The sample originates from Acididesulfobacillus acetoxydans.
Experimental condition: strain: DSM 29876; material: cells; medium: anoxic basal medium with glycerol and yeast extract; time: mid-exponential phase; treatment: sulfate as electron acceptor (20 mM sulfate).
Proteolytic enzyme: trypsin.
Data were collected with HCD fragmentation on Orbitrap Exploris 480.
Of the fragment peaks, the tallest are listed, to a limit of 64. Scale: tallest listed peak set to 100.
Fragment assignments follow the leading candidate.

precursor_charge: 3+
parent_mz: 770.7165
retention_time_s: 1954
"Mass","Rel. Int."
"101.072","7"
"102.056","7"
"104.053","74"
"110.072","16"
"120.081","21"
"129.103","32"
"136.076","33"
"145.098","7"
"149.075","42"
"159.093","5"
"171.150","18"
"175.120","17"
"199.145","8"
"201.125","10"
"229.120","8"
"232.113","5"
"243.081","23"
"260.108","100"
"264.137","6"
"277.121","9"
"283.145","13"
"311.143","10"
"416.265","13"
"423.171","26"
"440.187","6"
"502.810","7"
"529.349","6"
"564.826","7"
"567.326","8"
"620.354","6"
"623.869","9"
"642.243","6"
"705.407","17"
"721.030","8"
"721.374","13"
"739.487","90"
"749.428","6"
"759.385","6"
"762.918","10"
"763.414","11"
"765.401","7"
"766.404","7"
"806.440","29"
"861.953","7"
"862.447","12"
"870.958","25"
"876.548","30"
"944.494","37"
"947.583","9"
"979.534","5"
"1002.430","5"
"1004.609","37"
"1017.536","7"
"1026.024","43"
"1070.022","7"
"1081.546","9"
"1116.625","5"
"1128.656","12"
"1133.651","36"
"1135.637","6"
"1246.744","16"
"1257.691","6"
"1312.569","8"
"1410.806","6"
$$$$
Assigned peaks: 101.072: immonium Q | 102.056: immonium E | 104.053: immonium M | 110.072: immonium H | 120.081: immonium F | 136.076: immonium Y | 175.120: y1 | 232.113: a2 | 243.081: b2-NH3 | 260.108: b2 | 277.121: internal FE | 283.145: internal YF-CO | 311.143: internal YF | 416.265: y3 | 423.171: b3 | 440.187: internal YFE | 502.810: y9++ | 529.349: y4 | 567.326: y10++ | 623.869: y11++ | 705.407: y12++ | 739.487: y6 | 762.918: y13++ | 763.414: y13++ isotope | 806.440: y14++ | 861.953: y15-H2O++ | 862.447: y15-NH3++ | 870.958: y15++ | 876.548: y7 | 944.494: y16++ | 947.583: y8 | 1004.609: y9 | 1026.024: y17++ | 1081.546: y18-NH3++ | 1116.625: y10-NH3 | 1133.651: y10 | 1246.744: y11
Candidates, best first:
1. MQYFESDYLEGAHPLILQR, probability 0.99
Modified residues: none
Calculated monoisotopic mass: 2309.1151 Da
Precursor mass error: +5.5 ppm
Explained intensity: 76%
Bonds covered: 15 of 18
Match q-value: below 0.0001
Protein: Threonine aldolase (DEACI_2812, A0A8S0W994)
Species: Acididesulfobacillus acetoxydans
Measured neutral mass: 2309.128 Da